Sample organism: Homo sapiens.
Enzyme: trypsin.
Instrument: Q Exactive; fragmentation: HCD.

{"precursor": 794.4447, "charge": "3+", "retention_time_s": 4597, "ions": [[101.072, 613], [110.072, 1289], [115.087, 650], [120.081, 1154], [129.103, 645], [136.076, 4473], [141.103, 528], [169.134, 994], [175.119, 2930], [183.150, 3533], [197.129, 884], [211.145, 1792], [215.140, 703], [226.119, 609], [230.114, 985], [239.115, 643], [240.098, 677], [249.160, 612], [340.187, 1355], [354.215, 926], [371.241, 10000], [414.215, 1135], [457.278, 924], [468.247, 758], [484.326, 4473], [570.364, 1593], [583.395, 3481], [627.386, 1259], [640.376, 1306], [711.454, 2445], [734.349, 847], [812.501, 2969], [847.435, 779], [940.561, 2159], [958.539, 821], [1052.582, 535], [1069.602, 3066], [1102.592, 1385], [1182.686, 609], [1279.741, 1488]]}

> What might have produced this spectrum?
- K[GG]TLLGPAYGSPIEQTQVLPVR	99%

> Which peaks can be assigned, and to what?
101.072  imm Q
136.076  imm Y
169.134  internal-PV-CO
175.119  y1
183.150  internal-PI-CO
197.129  internal-PV
211.145  internal-PI
215.140  internal-TL
226.119  internal-GPA
230.114  internal-QT
340.187  internal-PIE
354.215  y3-NH3
371.241  y3
457.278  b3
468.247  internal-PIEQ
484.326  y4
570.364  b4
583.395  y5
627.386  b5
640.376  y11(2+)
711.454  y6
812.501  y7
940.561  y8
958.539  b8
1052.582  y9-NH3
1069.602  y9
1102.592  b10
1182.686  y10
1279.741  y11

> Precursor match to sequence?
theoretical_mz=794.4444; error=+0.3 ppm.

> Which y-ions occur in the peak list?
y1, y3, y4, y5, y6, y7, y8, y9, y10 and y11.

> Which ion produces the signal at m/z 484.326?
The peak at m/z 484.326 is the ion y4, which here means the last 4 residues (LPVR), charge 1+.

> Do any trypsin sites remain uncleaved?
Missed sites: 0.